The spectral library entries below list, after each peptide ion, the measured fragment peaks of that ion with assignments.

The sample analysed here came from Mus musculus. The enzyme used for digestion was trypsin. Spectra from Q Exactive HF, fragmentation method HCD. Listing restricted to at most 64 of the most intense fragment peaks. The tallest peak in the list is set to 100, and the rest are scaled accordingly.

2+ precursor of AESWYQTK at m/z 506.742
120.08	38	?
127.09	8	?
129.07	13	?
129.10	100	y1-H2O
130.05	8	?
130.07	12	?
130.09	29	y1-NH3
132.08	7	?
133.06	13	?
136.08	98	immonium Y
143.12	12	?
147.11	31	y1
155.08	44	?
156.08	12	?
157.13	7	?
158.09	8	?
159.08	10	?
159.09	27	immonium W
167.08	10	?
169.13	16	?
171.08	15	?
173.09	69	a2
173.13	11	?
175.12	45	?
177.09	11	?
182.08	11	?
183.11	7	?
184.11	9	?
187.09	12	?
187.11	11	?
195.08	7	?
197.13	16	?
201.09	36	b2
201.12	11	?
212.10	22	?
213.09	9	?
214.10	17	?
219.08	8	?
226.12	14	?
233.13	9	?
242.10	24	?
246.12	18	?
248.16	21	y2
274.12	23	?
275.21	8	?
292.13	13	?
345.23	7	?
358.21	12	y3-H2O
359.19	13	y3-NH3
376.22	13	y3
399.24	9	?
401.98	9	?
402.98	8	?
410.17	7	?
419.99	10	?
420.99	8	?
426.27	8	?
432.25	7	?
473.28	8	?
539.28	25	y4
700.41	9	?
725.37	9	y5
797.46	10	?
812.39	23	y6
Reliability: 0.99

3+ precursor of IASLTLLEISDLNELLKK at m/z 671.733
120.08	36	?
129.10	19	y1-H2O
130.07	8	?
136.08	9	?
147.11	9	y1
157.13	51	a2
159.09	14	?
173.13	30	?
175.12	7	?
185.13	31	b2
185.16	56	?
187.07	12	?
187.14	15	?
197.13	9	?
199.18	11	?
201.09	11	?
201.12	21	?
209.10	8	?
213.09	9	?
213.16	28	?
215.14	32	?
227.17	8	?
235.11	54	?
243.13	24	?
254.15	22	b3-H2O
263.10	22	?
270.18	10	?
272.16	14	b3
275.21	8	y2
282.15	8	?
284.16	19	?
300.15	27	?
302.17	12	?
322.19	11	?
332.12	58	?
350.13	31	?
355.20	7	?
356.22	7	?
371.23	7	?
397.25	17	?
399.22	15	?
413.24	9	?
427.23	10	?
445.21	27	?
477.24	9	?
548.28	26	?
549.30	8	?
646.37	100	?
661.37	26	?
707.92	8	y12++
744.46	7	y6
766.41	30	?
832.45	50	?
857.55	9	y7
879.49	8	?
945.53	23	?
946.55	7	?
972.58	8	y8
1028.62	14	?
1059.60	27	y9
1131.59	40	?
1172.69	15	y10
1301.74	18	y11
1414.83	9	y12
Reliability: 0.99